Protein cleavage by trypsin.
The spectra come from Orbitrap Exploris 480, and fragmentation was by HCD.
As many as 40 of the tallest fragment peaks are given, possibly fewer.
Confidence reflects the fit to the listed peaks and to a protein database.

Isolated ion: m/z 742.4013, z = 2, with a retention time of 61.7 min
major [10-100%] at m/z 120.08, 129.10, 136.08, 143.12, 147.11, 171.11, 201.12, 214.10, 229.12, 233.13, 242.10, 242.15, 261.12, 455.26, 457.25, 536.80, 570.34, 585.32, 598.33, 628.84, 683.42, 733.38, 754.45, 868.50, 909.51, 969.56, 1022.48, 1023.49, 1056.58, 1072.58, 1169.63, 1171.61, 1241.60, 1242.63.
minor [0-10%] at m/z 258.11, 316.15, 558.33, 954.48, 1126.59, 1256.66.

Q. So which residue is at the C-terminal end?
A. Arginine (R)

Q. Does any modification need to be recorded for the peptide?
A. No, none.

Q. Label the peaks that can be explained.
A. 457.25 y4; 1171.61 y11; 570.34 y5; 242.15 b3; 683.42 y6; 1056.58 y10; 171.11 b2; 143.12 a2; 868.50 y8; 754.45 y7; 258.11 internal AAD

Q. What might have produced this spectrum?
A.
1. GIAADSTNALLPANR - 0.99

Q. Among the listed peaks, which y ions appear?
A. y4, y5, y6, y7, y8, y10 and y11.

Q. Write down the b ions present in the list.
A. b2 and b3.

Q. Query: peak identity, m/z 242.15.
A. What appears at m/z 242.15 is b3, namely the first 3 residues (GIA), charge 1+.

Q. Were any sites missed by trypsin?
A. No missed sites.